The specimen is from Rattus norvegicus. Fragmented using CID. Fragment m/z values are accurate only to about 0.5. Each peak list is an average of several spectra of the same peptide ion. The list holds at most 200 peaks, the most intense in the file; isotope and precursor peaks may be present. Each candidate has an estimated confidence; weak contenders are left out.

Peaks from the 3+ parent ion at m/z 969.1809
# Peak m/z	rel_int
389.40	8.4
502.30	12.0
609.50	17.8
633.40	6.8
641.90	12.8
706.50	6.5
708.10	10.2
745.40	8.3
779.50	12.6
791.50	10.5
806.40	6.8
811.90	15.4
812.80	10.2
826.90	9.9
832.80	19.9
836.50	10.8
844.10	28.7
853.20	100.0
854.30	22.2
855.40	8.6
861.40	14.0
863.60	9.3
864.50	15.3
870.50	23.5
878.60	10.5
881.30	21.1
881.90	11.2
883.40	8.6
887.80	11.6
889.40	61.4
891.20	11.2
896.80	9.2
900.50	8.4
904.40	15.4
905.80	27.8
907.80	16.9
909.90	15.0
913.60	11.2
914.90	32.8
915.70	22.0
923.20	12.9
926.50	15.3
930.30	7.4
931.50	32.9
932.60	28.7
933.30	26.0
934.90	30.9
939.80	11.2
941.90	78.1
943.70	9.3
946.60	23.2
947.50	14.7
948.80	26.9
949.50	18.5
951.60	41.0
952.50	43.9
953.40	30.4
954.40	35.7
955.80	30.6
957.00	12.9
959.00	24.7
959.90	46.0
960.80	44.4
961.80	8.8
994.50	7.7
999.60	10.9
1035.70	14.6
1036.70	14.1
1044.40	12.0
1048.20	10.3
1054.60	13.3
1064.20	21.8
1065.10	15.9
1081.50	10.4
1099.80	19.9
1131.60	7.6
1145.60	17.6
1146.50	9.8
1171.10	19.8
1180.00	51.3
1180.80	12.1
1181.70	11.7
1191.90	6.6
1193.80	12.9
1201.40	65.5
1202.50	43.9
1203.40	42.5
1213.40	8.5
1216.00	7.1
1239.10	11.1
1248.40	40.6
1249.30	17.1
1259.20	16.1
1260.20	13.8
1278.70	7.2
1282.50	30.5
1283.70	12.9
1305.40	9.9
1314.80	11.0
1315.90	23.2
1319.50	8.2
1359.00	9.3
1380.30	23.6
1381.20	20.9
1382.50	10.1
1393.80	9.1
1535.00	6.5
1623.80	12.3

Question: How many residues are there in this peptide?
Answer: Residue count: 25.

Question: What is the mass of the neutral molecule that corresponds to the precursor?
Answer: 2904.521 Da, found by subtracting 1.00728 from the m/z and multiplying the difference by 3.

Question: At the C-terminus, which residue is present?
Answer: Lysine (K).

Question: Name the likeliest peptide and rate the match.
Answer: LAIIHC(+57.02)AGYSDPILVHTLWQDIIEK
Chance of being right: 99%
Lower-ranked matches: none in contention

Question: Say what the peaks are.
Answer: y4+ = 502.30, y10++ = 641.90, b13++ = 706.50, b6+ = 708.10, y6+ = 745.40, b8+ = 836.50, y14++ = 853.20, y7+ or b17++ = 931.50, y16++ = 954.40, y17++ = 1035.70, y8+ = 1044.40, y18++ = 1064.20, y19++ = 1099.80, y9+ = 1145.60, y9+ isotope = 1146.50, y20++ = 1180.00, b11+ = 1201.40, y21++ = 1248.40, b22++ = 1259.20, y10+ = 1282.50, y10+ isotope = 1283.70, b23++ = 1315.90, b24++ = 1380.30, b15+ = 1623.80

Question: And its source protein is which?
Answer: Nuclear pore complex protein Nup155 (Nup155, P37199), residues 1202 to 1226.

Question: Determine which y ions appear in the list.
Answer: y4, y6, y8, y9, y10, y14, y16, y17, y18, y19, y20 and y21.

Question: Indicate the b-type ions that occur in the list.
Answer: b6, b8, b11, b13, b15, b22, b23 and b24.

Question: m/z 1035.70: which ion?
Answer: m/z 1035.70 = y17++; the last 17 residues (YSDPILVHTLWQDIIEK), charge 2+.